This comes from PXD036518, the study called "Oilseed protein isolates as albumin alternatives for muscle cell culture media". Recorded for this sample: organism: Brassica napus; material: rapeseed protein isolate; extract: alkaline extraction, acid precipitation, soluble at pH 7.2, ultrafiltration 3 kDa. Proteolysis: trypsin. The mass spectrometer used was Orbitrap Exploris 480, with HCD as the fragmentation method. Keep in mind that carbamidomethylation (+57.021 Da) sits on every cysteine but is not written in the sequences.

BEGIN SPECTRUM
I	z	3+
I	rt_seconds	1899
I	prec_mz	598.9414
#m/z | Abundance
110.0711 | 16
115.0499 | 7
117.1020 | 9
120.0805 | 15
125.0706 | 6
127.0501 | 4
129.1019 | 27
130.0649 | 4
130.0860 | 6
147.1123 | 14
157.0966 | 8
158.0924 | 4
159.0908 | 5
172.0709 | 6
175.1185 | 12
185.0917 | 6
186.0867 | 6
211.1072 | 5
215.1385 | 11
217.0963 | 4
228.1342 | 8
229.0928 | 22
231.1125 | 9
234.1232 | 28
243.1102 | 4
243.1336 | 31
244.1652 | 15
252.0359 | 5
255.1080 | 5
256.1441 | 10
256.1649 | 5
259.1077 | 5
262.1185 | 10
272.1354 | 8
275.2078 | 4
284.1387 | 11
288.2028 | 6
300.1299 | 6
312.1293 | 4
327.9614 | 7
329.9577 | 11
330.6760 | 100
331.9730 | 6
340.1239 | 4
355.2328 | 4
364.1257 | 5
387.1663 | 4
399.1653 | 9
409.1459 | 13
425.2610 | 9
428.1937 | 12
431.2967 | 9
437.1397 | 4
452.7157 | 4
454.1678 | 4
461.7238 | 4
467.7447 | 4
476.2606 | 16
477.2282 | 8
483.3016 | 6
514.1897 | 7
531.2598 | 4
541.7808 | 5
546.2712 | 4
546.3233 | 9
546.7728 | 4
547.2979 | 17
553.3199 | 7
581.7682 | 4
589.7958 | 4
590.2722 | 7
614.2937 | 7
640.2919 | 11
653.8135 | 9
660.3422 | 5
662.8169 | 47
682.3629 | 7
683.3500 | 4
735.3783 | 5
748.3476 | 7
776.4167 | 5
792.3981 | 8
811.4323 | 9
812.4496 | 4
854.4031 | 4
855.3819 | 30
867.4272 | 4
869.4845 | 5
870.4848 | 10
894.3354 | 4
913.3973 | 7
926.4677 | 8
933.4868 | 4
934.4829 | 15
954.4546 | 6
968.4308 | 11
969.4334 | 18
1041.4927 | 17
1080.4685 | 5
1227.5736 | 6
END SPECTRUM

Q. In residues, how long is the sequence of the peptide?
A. The peptide is 18 residues long.

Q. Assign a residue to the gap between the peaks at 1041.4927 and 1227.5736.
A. The gap amounts to 186.0809; the matching residue is tryptophan (W) at residue mass 186.0793.

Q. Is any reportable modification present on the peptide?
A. No, none to report.

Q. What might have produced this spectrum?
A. {"GGNAGNPWDDGAHDGVKK": "confident, 99%"}

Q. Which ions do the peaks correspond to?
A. imm H (110.0711), b2 (115.0499), y1-H2O (129.1019), y1-NH3 (130.0860), y1 (147.1123), imm W (159.0908), b3 (229.0928), GNA internal (243.1102), a4 (272.1354), y2 (275.2078), b4 (300.1299), b5-NH3 (340.1239), PWD internal (399.1653), y4 (431.2967), b6-NH3 (454.1678), PWDD internal (514.1897), y5 (546.3233), y11^2 (614.2937), y12-H2O^2 (653.8135), y12^2 (662.8169), y14^2 (748.3476), y9 (926.4677), y10 (1041.4927), y11 (1227.5736)

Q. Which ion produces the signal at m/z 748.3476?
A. The identity of the m/z 748.3476 peak is y14^2: the last 14 residues (GNPWDDGAHDGVKK), charge 2+.

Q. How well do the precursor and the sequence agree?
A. Calculated m/z: 598.9433; error: -3.2 ppm.